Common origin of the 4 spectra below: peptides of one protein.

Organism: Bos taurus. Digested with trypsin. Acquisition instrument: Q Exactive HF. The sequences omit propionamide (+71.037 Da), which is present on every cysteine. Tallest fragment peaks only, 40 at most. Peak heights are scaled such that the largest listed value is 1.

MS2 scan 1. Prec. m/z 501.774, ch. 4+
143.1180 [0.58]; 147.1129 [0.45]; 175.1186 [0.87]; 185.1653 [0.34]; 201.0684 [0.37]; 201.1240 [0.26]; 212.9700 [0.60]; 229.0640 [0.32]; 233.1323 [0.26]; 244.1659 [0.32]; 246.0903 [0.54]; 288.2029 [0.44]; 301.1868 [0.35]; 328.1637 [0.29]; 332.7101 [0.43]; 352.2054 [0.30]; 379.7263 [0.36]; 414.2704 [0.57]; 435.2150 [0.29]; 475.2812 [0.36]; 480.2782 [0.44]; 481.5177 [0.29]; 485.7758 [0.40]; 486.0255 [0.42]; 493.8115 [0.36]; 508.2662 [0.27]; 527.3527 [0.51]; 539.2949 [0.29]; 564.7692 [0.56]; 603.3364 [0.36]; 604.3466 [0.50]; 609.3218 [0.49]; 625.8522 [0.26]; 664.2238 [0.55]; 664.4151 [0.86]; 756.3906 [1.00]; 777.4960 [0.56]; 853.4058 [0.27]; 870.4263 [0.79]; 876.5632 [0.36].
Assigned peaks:
- 147.1129: y1
- 244.1659: y2
- 301.1868: y3
- 414.2704: y4
- 527.3527: y5
- 664.4151: y6
- 332.7101: y6^2+
- 777.4960: y7
- 876.5632: y8
- 625.8522: y11^2+
- 539.2949: y14^3+
- 328.1637: b5^2+
- 435.2150: b7^2+
- 564.7692: b9^2+
- 508.2662: b4-H2O
- 233.1323: a2
- 485.7758: p-CH4SO^4+
- 486.0255: p-CH4SO^4+ 13C
Proposed peptide: M(ox)IKHEVDMQVLHLLGPK
Conf.: 0.99

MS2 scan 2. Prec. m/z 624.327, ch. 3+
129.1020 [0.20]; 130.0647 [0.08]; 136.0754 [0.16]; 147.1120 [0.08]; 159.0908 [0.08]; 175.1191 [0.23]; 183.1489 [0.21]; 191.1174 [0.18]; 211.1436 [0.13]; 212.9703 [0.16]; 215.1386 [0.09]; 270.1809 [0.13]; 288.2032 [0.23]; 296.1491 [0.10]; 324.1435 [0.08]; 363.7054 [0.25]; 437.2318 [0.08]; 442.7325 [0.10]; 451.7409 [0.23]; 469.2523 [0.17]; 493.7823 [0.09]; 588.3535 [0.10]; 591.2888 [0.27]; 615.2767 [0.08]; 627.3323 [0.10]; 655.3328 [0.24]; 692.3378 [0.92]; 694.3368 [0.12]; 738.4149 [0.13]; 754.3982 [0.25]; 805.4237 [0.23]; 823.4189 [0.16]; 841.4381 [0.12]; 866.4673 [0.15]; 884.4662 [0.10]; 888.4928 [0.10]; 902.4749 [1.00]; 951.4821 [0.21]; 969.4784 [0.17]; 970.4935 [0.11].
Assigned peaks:
- 175.1191: y1
- 288.2032: y2
- 591.2888: y4
- 296.1491: y4^2+
- 692.3378: y5
- 805.4237: y6
- 902.4749: y7
- 451.7409: y7^2+
- 469.2523: b4
- 655.3328: b5
- 754.3982: b6
- 841.4381: b7
- 969.4784: b8
- 884.4662: y7-H2O
- 442.7325: y7-H2O^2+
- 823.4189: b7-H2O
- 951.4821: b8-H2O
- 191.1174: a2
- 183.1489: int(PL-CO)
- 211.1436: int(PL)
- 215.1386: int(LT)
- 324.1435: int(HW)
- 437.2318: int(IHW)
- 615.2767: int(PLTCE)
- 159.0908: imm(W)
Proposed peptide: AFIHWVSQPLTCEIR
Conf.: 0.99

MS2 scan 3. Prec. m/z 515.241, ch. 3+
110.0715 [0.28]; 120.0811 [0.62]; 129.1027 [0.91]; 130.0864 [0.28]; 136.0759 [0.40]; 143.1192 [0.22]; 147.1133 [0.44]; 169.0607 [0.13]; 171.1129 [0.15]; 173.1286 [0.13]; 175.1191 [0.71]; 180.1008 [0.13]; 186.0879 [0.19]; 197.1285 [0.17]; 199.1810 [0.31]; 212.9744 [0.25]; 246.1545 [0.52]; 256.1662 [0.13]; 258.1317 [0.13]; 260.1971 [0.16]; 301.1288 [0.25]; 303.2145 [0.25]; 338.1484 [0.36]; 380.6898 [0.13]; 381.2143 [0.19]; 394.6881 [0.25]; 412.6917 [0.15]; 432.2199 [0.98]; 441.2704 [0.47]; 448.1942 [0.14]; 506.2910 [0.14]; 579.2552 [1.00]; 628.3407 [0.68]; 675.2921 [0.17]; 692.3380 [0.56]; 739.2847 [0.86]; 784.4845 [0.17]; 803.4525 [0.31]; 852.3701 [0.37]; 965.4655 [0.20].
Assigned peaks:
- 175.1191: y1
- 246.1545: y2
- 432.2199: y4
- 579.2552: y5
- 692.3380: y6
- 301.1288: b2
- 448.1942: b3
- 739.2847: b6
- 852.3701: b7
- 628.3407: y6-CH4SO
- 675.2921: b6-CH4SO
- 143.1192: int(GL-CO)
- 171.1129: int(GL)
- 110.0715: imm(H)
- 120.0811: imm(F)
- 136.0759: imm(Y)
Proposed peptide: YHFSM(ox)GLLM(ox)GEAR
Conf.: 0.99

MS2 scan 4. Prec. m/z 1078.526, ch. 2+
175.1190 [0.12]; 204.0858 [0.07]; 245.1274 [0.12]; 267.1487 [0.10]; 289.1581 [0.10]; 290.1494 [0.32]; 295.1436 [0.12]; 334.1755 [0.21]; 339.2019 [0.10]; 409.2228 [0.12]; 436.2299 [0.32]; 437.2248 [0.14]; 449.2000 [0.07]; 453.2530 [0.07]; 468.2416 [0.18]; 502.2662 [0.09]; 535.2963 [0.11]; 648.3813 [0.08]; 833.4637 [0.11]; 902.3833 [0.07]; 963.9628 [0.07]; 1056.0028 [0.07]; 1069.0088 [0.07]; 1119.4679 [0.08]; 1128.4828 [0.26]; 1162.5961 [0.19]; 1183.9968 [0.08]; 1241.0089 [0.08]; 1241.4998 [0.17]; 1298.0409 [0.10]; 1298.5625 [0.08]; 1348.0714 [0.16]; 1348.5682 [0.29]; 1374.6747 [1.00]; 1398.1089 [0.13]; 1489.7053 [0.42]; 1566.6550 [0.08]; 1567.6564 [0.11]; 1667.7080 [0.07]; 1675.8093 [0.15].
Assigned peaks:
- 175.1190: y1
- 289.1581: y2
- 436.2299: y3
- 535.2963: y4
- 648.3813: y5
- 833.4637: y7
- 1162.5961: y10
- 1374.6747: y12
- 1489.7053: y13
- 1675.8093: y15
- 334.1755: b3
- 449.2000: int(FSVD)
Proposed peptide: LGYFSVDPDSNQGQLVFNR
Conf.: 0.99

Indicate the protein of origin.
Glutamine--tRNA ligase (QARS1, Q3MHH4).

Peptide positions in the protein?
YHFSMGLLMGEAR (142-154), MIKHEVDMQVLHLLGPK (164-180), AFIHWVSQPLTCEIR (676-690), LGYFSVDPDSNQGQLVFNR (746-764).

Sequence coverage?
The coverage comes to 64 of 775 residues, or 8%.